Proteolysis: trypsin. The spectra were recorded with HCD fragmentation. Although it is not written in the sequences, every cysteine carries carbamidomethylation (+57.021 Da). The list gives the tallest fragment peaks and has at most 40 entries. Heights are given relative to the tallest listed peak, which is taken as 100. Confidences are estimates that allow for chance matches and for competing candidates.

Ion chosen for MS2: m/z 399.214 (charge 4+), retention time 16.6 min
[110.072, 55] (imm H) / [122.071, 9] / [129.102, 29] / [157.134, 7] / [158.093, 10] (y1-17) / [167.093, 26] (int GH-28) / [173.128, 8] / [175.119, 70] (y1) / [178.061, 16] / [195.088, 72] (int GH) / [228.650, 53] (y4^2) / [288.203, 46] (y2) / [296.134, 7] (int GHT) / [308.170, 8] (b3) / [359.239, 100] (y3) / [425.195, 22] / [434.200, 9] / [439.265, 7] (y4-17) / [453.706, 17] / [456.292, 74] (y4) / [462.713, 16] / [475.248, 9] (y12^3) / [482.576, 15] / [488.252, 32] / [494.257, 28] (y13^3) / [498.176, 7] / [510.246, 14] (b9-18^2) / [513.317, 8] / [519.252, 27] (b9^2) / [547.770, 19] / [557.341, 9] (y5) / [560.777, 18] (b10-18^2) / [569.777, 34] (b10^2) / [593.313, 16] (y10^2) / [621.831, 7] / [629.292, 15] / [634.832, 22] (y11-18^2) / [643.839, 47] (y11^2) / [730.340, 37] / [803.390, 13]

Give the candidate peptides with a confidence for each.
IGHTVEREDTPAIR (firm, 99%)

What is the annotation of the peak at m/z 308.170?
What appears at m/z 308.170 is b3, namely the first 3 residues (IGH), charge 1+.

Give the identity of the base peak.
Peak at m/z 359.239, assigned y3: the last 3 residues (AIR), charge 1+.

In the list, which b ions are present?
b3, b9 and b10.

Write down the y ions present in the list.
y1, y2, y3, y4, y5, y10, y11, y12 and y13.